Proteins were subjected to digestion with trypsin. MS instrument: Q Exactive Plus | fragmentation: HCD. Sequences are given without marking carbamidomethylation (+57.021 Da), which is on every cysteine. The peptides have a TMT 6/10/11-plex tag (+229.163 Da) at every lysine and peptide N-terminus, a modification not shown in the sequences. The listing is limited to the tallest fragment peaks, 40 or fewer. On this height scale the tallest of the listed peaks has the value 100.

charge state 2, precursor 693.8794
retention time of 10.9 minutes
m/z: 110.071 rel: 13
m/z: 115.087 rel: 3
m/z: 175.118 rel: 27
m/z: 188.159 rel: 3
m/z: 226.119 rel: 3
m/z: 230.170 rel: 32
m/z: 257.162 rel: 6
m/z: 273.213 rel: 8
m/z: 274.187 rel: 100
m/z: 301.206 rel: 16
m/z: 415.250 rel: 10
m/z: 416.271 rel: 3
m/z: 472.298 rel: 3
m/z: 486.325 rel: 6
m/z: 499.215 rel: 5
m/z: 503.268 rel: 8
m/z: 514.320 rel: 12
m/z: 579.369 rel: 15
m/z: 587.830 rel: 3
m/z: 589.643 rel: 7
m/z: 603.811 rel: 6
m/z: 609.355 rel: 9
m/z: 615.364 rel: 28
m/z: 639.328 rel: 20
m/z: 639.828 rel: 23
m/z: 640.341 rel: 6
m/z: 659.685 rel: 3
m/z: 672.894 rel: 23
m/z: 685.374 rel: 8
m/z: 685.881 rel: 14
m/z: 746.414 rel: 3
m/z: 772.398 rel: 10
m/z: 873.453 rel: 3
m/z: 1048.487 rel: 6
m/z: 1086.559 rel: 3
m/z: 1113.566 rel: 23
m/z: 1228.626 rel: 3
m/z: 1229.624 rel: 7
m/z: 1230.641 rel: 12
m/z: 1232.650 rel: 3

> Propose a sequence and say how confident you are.
#1 ANVTPQSADVR - high

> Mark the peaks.
y(1) at 175.118, y(2) at 274.187, y(7) at 772.398, y(8) at 873.453, y(10) at 1086.559, b(1) at 301.206, b(2) at 415.250, b(3) at 514.320, b(4) at 615.364, b(9) at 1113.566, y(2)-17 at 257.162, a(1) at 273.213, a(3) at 486.325, precursor-17^2 at 685.374, internal PQ at 226.119, internal PQSAD at 499.215, tag ion at 230.170

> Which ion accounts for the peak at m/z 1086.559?
m/z 1086.559 is y(10): the last 10 residues (NVTPQSADVR), charge 1+.